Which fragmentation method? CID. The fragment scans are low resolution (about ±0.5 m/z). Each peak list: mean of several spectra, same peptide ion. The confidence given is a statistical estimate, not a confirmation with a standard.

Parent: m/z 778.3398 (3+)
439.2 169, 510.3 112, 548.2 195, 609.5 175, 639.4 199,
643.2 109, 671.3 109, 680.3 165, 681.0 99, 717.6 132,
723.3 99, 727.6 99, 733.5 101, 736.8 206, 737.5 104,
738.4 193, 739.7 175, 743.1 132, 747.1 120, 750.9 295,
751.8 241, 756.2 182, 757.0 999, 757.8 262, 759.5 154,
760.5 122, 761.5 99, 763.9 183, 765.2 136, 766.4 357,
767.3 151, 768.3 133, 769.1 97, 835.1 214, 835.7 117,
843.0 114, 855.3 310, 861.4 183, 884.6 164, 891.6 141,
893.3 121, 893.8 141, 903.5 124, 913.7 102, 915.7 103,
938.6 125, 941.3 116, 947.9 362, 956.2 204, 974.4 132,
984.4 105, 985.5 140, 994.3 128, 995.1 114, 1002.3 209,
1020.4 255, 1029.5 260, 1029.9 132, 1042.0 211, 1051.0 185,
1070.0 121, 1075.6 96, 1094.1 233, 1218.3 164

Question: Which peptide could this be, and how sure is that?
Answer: MTLSDPSELDELM[Oxidation]SEEAYEK
Match probability: 99%

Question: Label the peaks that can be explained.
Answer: 439.2 = y3 | 510.3 = y4 | 639.4 = y5 | 855.3 = y7 | 1002.3 = y8 | 680.3 = y11++ | 736.8 = y12++ | 893.3 = y15++ | 994.3 = y17++ | 1051.0 = y18++ | 548.2 = b5 | 861.4 = b8 | 974.4 = b9 | 739.7 = b13++ | 947.9 = b17++ | 1029.5 = b18++ | 1094.1 = b19++ | 984.4 = y8-H2O

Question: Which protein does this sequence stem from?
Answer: Glycine cleavage system H protein, mitochondrial (Gcsh, Q5I0P2), residues 144 to 163.